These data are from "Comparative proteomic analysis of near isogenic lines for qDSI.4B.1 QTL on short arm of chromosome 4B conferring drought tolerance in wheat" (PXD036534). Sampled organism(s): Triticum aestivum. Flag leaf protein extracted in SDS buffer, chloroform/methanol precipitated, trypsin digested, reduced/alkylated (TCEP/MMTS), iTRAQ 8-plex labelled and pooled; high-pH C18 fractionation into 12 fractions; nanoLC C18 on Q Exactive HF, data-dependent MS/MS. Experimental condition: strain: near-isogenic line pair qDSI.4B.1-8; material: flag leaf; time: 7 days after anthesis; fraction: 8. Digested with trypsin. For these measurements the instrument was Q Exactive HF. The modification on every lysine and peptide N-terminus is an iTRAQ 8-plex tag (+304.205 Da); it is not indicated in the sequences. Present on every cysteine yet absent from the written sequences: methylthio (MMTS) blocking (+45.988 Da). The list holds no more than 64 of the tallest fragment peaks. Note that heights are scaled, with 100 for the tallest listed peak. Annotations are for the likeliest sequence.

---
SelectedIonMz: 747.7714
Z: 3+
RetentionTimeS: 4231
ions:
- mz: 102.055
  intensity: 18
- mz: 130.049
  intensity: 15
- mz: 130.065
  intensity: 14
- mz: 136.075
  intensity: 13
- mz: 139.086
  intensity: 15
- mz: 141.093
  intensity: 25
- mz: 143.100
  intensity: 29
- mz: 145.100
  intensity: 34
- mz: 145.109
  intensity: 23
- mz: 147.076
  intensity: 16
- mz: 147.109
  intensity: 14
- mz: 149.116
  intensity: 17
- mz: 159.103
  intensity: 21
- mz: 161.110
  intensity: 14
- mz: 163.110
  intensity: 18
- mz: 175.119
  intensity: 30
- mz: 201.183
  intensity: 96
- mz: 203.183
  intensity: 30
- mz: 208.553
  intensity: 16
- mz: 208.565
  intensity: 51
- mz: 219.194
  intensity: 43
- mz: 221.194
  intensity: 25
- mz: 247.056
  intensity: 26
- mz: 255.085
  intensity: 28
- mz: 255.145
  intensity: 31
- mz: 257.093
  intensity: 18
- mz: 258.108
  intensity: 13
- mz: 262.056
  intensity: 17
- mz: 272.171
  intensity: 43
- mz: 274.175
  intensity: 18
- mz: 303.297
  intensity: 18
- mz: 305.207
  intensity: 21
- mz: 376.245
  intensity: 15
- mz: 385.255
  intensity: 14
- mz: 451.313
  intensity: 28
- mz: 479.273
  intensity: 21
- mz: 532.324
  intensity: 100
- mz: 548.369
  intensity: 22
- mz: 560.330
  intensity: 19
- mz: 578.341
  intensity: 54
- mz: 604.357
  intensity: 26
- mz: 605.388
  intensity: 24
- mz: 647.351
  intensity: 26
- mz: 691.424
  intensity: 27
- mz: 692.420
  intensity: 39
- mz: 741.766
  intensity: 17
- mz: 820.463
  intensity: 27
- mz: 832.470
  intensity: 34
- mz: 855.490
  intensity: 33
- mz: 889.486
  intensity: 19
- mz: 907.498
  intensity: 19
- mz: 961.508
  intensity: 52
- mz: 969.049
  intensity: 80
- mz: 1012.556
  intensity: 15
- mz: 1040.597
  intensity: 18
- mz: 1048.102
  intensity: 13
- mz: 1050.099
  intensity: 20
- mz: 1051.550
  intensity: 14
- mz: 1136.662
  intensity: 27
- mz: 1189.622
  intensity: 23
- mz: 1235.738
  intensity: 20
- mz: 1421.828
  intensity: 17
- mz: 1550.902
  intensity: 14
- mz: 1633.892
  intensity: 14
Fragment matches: 102.055 imm(E), 175.119 y1, 255.145 y2-NH3, 272.171 y2, 385.255 y3, 479.273 b2, 532.324 y4, 560.330 b3-H2O, 578.341 b3, 647.351 y5, 691.424 b4, 741.766 prec-H2O^3+, 820.463 b5, 832.470 y12^2+, 855.490 b11^2+, 889.486 b6-H2O, 907.498 b6, 1136.662 y7, 1235.738 y8, 1421.828 y10, 1550.902 y11
Call: SSVLESVVGKDFLPR
Reliability: 99%
Elemental formula: C87[13C]14H169N25[15N]2O29
Error: -3.0 ppm
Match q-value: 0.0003
Measured neutral mass: 2240.292 Da